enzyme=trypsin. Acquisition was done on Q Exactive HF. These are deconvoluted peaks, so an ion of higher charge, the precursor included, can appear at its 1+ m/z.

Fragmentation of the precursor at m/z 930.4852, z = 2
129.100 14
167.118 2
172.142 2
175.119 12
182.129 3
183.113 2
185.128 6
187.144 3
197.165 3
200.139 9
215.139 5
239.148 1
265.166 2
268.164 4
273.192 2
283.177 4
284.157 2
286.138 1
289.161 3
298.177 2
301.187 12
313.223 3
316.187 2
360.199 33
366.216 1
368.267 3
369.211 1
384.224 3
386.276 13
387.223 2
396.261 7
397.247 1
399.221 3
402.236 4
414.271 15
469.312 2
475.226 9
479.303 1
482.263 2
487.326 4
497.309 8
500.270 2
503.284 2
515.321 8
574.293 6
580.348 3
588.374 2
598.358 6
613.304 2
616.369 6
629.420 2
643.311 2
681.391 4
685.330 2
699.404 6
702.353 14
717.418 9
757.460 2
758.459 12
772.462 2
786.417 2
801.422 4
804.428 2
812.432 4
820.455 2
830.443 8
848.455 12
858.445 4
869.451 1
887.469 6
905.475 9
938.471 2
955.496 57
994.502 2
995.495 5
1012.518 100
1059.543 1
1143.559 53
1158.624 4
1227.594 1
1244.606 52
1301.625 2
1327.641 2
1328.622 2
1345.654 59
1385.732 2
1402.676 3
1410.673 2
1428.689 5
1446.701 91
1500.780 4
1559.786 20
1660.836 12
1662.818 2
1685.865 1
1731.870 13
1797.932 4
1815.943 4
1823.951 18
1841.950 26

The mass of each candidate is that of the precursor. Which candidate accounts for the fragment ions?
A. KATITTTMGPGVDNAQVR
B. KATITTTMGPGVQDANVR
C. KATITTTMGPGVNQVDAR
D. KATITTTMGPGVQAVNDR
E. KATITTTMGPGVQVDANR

(E)
The matched b and y ions number 24 for A, 25 for B, 24 for C, 25 for D and 30 for E.

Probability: 0.99
Explained peaks:
172.142	a2
175.119	y1
182.129	b2-H2O
183.113	b2-NH3
187.144	int TI-CO
200.139	b2
215.139	int TI
273.192	a3
283.177	b3-H2O
286.138	int VDA
289.161	y2
298.177	int TIT-H2O
301.187	b3
316.187	int TIT
360.199	y3
384.224	int GVQV
386.276	a4
387.223	int ATIT
396.261	b4-H2O
397.247	b4-NH3
414.271	b4
475.226	y4
487.326	a5
497.309	b5-H2O
515.321	b5
574.293	y5
588.374	a6
598.358	b6-H2O
616.369	b6
685.330	y6-NH3
699.404	b7-H2O
702.353	y6
717.418	b7
786.417	b16²⁺
801.422	y7
820.455	a8
830.443	b8-H2O
848.455	b8
858.445	y8
887.469	b9-H2O
905.475	b9
938.471	y9-NH3
955.496	y9
994.502	y10-H2O
995.495	y10-NH3
1012.518	y10
1059.543	b11
1143.559	y11
1158.624	b12
1244.606	y12
1327.641	y13-H2O
1328.622	y13-NH3
1345.654	y13
1428.689	y14-H2O
1446.701	y14
1500.780	b15
1559.786	y15
1660.836	y16
1685.865	b17
1731.870	y17